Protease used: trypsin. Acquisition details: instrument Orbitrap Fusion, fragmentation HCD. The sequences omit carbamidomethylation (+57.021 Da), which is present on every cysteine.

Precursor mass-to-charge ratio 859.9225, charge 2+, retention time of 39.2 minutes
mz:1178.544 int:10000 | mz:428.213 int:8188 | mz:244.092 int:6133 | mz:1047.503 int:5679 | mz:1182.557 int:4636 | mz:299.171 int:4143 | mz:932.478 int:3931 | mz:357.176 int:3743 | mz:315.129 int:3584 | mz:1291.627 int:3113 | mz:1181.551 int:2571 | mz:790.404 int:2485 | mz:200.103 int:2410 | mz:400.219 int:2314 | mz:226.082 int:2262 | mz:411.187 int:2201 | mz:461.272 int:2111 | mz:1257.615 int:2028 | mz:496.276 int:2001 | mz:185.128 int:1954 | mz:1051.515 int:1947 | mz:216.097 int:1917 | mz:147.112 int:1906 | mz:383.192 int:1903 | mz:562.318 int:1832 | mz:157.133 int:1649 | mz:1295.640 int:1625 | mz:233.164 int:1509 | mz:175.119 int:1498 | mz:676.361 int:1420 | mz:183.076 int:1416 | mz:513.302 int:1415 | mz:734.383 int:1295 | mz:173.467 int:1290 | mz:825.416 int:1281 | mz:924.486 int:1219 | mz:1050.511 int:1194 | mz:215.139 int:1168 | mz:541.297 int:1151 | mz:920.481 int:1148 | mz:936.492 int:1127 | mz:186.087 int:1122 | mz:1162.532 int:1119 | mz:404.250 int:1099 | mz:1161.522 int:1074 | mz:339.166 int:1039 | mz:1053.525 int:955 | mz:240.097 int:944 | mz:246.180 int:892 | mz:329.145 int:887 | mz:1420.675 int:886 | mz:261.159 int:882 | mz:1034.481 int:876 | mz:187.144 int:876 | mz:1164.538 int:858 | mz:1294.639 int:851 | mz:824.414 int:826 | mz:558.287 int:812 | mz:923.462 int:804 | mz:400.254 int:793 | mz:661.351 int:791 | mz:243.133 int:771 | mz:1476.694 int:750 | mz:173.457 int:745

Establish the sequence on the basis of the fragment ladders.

The neutral mass of the precursor (m/z 859.9225, 2+) is 1717.830 Da.

From the C-terminus, the y series, with water plus one proton (19.018) as its origin:
y1 147.112: +128.094 = K
y2 246.180: +99.068 = V
y4 404.250: +158.070 = possibly A + S, or G + T (order not shown)
y5 461.272: +57.022 = G
y6 562.318: +101.046 = T
y7 676.361: +114.043 = N
y8 790.404: +114.043 = N
y10 932.478: +142.074 = tentatively A + A
y11 1047.503: +115.025 = D
y12 1178.544: +131.041 = M
y13 1291.627: +113.083 = L/I
y14 1420.675: +129.048 = E
MH+ minus the last y ion: 298.16 = an unresolved gap

Here is the b series, read from the N-terminus and starting from a proton (1.007):
b2 185.128: +184.121 = possibly A + L/I (order not shown)
b3 299.171: +114.043 = N
b4 428.213: +129.042 = E
b5 541.297: +113.084 = L/I

These singly charged ions give only part of the sequence: (184.121 Da)NELMD(142.074 Da)NNTG(158.070 Da)VK. I and L are not distinguished.

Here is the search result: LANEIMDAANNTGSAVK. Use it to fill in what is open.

184.121 Da is LA, whose residues add up to 184.121.
142.074 Da is AA, whose residues add up to 142.074.
158.070 Da is SA, whose residues add up to 158.069.
Its calculated mass is 1717.830 Da, and the precursor gives 1717.830.

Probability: 90%
Next best: LANEIMDAANNTGASVK [5%]
Annotated peaks under the best match: y1 = 147.112, y2 = 246.180, y4 = 404.250, y5 = 461.272, y6 = 562.318, y7 = 676.361, y8 = 790.404, y10 = 932.478, y11 = 1047.503, y12 = 1178.544, y13 = 1291.627, y14 = 1420.675, b2 = 185.128, b3 = 299.171, b4 = 428.213, b5 = 541.297, y12-NH3 = 1161.522, b4-NH3 = 411.187, a2 = 157.133, a4 = 400.219, a5 = 513.302, int. AN = 186.087, int. EI-CO = 215.139, int. NT = 216.097, int. NE-H2O = 226.082, int. EI = 243.133, int. NE = 244.092, int. ANE = 315.129, int. NEI-H2O = 339.166, int. NEI = 357.176, y12-NH3 M+1 = 1162.532